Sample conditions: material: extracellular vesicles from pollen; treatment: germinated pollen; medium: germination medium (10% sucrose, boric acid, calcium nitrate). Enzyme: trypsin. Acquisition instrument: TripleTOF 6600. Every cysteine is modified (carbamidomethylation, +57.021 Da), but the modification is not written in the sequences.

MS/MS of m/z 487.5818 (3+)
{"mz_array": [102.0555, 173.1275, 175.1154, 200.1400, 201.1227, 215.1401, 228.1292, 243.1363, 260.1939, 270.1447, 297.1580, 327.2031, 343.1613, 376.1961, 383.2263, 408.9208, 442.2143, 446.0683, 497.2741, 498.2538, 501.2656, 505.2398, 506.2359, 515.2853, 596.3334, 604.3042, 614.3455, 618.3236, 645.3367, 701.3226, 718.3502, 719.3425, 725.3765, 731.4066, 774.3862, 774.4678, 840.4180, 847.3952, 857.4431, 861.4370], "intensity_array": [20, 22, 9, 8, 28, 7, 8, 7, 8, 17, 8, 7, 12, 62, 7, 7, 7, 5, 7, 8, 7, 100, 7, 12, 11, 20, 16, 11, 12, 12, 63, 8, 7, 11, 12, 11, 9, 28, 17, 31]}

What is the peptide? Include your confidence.
LSSINVENVESNR, probability 99%

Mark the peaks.
E immonium (102.0555) | a2 (173.1275) | b2 (201.1227) | b3-H2O (270.1447) | int. INV (327.2031) | int. NVE (343.1613) | y3 (376.1961) | b4-H2O (383.2263) | b5-H2O (497.2741) | b5-NH3 (498.2538) | y4 (505.2398) | b5 (515.2853) | y5 (604.3042) | b6 (614.3455) | y6-NH3 (701.3226) | y6 (718.3502) | b7-H2O (725.3765) | b8-NH3 (840.4180) | y7 (847.3952) | b8 (857.4431)

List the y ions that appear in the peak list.
y3, y4, y5, y6 and y7.

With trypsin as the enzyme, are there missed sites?
Missed sites: 0.